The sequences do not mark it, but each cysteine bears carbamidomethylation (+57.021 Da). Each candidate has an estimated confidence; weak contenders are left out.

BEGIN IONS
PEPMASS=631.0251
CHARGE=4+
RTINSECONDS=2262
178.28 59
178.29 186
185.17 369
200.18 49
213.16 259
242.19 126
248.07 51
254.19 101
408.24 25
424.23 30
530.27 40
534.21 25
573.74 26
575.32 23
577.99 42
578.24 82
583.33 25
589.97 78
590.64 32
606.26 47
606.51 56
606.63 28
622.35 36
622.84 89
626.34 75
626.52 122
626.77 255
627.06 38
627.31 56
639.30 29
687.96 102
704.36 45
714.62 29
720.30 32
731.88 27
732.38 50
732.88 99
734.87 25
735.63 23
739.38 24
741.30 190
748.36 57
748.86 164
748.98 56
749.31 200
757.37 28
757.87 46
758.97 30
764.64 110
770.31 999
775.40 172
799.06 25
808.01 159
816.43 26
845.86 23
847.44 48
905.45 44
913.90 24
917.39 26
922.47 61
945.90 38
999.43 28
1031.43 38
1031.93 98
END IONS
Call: VLSCGNGGSHCDAM[Oxidation]HFAEELTGR
Estimated probability: 99%
Lower-ranked matches: n/a
Modified residues: oxidation on M14
Formula: C101H157N33O37S3
Monoisotopic mass: 2520.0580 Da
Intensity explained: 58%
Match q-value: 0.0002
Species: Escherichia coli
Precursor neutral mass: 2520.071 Da
Residues the ladder does not order: G5-N6, G8-D12, A13-M14, E19-R23
Ion assignments:
  575.32 y5
  704.36 y6
  775.40 y7
  922.47 y8
  530.27 y9 2+
  639.30 y11 2+
  917.39 y16 2+
  945.90 y17 2+
  1031.43 y19 2+
  687.96 y19 3+
  741.30 y20 3+
  770.31 y21 3+
  577.99 y21 4+
  808.01 y22 3+
  606.26 y22 4+
  213.16 b2
  913.90 y17-CH4SO 2+
  999.43 y19-CH4SO 2+
  185.17 a2
  626.52 p-H2O 4+
  626.77 p-NH3 4+
  248.07 internal SC
  578.24 y21 4+ M+1
  606.51 y22 4+ M+1

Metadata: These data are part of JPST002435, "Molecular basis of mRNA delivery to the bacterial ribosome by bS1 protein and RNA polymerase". The sample was taken from Escherichia coli. The proteins underwent trypsin digestion. Fragment spectra were generated by HCD and measured on Orbitrap Fusion Lumos.